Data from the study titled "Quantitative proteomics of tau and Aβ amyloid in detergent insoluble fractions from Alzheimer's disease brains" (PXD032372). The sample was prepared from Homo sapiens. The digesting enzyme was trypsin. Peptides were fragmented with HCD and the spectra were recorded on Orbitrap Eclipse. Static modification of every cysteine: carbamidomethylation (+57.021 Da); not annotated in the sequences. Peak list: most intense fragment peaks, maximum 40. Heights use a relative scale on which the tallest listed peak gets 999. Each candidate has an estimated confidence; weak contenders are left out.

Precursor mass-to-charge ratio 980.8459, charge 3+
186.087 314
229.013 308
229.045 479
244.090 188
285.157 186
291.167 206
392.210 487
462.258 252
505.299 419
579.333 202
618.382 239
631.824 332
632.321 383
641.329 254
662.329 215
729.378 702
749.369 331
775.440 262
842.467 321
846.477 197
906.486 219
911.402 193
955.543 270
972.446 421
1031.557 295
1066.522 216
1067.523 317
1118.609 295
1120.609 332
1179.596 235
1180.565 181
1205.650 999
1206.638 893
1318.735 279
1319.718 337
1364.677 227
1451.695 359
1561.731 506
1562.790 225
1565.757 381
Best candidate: LTGHLGPVMCLTVDQISSGQDLIITGSK
Match confidence: very high
Formula: C126H214N34O42S2
Theoretical neutral mass: 2939.5096 Da
Share of listed intensity explained: 39%
Backbone bonds with an ion: 14 of 27
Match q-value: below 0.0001
Protein: Kinesin-like protein KIF21A (KIF21A, Q7Z4S6)
Organism: Homo sapiens
Order taken from the database: L1-G6, P7-V8, T12-Q15, G19-Q20, D21-L22, G26-K28
Ions assigned: 291.167: y3, 392.210: y4, 505.299: y5, 618.382: y6, 846.477: y8, 1031.557: y10, 1118.609: y11, 1205.650: y12, 1318.735: y13, 579.333: b6, 775.440: b8, 906.486: b9, 1066.522: b10, 1179.596: b11, 631.824: b12-18(2+), 632.321: b12-18(2+) M+1